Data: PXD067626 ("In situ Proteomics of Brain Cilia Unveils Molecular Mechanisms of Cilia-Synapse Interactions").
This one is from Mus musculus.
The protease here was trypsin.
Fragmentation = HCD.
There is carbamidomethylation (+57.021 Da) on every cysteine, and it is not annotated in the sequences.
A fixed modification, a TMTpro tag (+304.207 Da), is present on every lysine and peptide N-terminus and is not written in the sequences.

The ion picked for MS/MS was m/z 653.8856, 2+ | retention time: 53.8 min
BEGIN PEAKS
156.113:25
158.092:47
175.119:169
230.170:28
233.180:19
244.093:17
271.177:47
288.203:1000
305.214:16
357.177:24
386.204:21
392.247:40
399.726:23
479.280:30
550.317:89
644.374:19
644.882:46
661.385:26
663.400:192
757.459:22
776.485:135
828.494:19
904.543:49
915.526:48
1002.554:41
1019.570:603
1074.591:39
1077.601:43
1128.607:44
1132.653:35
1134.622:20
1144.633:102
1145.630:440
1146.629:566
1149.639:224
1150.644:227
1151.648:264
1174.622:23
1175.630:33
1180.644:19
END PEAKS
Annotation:
y2: 288.203
b7: 1019.570
b4: 663.400
y1: 175.119
b5: 776.485
b3: 550.317
b6: 904.543
y8: 915.526
y1-NH3: 158.092
y2-NH3: 271.177
p-H2O++: 644.882
b1: 392.247
b8: 1132.653
b2: 479.280
internal LQD: 357.177
y6: 757.459
y3-NH3: 386.204
y7: 828.494
y5: 644.374
internal QD: 244.093
whole tag: 305.214
Candidate: SSALLQDLR
Reliability: very strong
Modified residues: only the fixed ones
Elemental formula: C50[13C]7H100N14[15N]2O18
Precursor error: -0.8 ppm
Matched intensity: 55%
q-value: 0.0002
Source protein: MAP kinase-activating death domain protein (Madd, Q80U28)
Position in protein: 236-244
Precursor neutral mass: 1305.757 Da
Residues whose order the peaks leave open: none